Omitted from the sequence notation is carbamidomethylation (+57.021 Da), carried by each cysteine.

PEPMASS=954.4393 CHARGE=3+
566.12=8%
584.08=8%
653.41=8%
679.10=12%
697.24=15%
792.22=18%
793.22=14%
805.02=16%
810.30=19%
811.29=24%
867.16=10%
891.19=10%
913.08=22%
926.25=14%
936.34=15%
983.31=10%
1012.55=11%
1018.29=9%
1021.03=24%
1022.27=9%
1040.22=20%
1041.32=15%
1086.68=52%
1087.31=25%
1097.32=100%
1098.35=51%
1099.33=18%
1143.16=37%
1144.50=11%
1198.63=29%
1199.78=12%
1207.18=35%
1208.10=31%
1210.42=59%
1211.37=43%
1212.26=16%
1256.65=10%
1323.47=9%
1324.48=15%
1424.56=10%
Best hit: SSSSVQLMESSESTNTTIEDEDTKVR selected as M+1
Probability correct: 80%
Peak annotations:
mz,ion
805.02,y14^2+
867.16,y23^3+
913.08,y16^2+
1021.03,y18^2+
1086.68,y19^2+
1143.16,y20^2+
1207.18,y21^2+
1256.65,y22^2+

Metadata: The protease used was trypsin. Acquired with CID fragmentation. Low-resolution MS/MS; allow 0.5 m/z on fragment masses.